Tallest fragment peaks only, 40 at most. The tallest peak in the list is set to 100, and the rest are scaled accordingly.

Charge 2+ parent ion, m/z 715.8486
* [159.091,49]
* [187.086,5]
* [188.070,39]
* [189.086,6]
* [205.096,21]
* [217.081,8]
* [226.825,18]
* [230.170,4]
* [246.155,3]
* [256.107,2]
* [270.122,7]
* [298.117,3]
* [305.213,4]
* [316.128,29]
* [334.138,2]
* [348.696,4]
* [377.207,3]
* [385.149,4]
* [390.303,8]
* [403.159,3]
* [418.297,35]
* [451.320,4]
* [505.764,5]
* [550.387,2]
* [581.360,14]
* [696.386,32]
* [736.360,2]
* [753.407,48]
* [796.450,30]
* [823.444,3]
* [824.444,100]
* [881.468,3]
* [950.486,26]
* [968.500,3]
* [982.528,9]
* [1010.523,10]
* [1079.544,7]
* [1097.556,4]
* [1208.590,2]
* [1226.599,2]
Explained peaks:
- 824.444: b5
- 159.091: W immonium
- 753.407: b4
- 418.297: b1
- 696.386: b3
- 796.450: a5
- 316.128: y2-H2O
- 205.096: y1
- 581.360: b2
- 1010.523: b6
- 982.528: a6
- 217.081: internal SE
- 390.303: a1
- 1079.544: b7-H2O
- 189.086: internal SE-CO
- 187.086: y1-H2O
- 1097.556: b7
- 305.213: tag ion
- 403.159: y3-H2O
- 1226.599: b8
- 334.138: y2
- 1208.590: b8-H2O
ID: (tmtpro)-LYDGAWSEW
Reliability: 0.99
Molecular formula: C62[13C]7H92N12[15N]2O19
Precursor mass error: -0.9 ppm
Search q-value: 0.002
Measured neutral mass: 1429.683 Da
Specificity: one end was not made by the enzyme
Residues the ladder does not order: none

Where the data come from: Proteins were subjected to digestion with trypsin. Acquisition was done on Orbitrap Fusion Lumos.